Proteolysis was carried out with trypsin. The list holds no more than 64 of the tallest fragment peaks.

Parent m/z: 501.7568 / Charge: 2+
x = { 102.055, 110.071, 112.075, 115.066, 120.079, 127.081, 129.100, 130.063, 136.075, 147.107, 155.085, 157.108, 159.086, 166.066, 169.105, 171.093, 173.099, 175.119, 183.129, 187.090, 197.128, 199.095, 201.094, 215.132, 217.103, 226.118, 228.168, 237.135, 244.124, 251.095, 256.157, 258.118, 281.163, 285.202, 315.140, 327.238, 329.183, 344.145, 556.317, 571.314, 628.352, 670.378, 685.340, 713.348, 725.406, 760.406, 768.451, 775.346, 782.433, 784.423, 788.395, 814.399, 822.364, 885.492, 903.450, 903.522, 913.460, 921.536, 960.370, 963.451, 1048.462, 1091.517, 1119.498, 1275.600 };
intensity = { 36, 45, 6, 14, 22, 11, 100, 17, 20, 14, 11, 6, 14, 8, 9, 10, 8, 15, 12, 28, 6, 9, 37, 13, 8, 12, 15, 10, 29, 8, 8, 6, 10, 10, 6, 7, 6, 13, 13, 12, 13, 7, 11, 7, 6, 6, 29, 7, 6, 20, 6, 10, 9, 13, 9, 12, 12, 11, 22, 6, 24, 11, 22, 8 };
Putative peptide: VKVDEVGGEA
Confidence in the match: 90%
Other contenders: none found
Modified residues: none
Formula: C42H71N11O17
Calculated monoisotopic mass: 1001.5029 Da
Matched intensity: 13%
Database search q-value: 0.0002
Peptide ends: one end was not made by the enzyme
Assignments:
102.055,Imm-E
784.423,b8
228.168,b2
913.460,b9
571.314,b5
903.450,y9
670.378,b6
775.346,y8
327.238,b3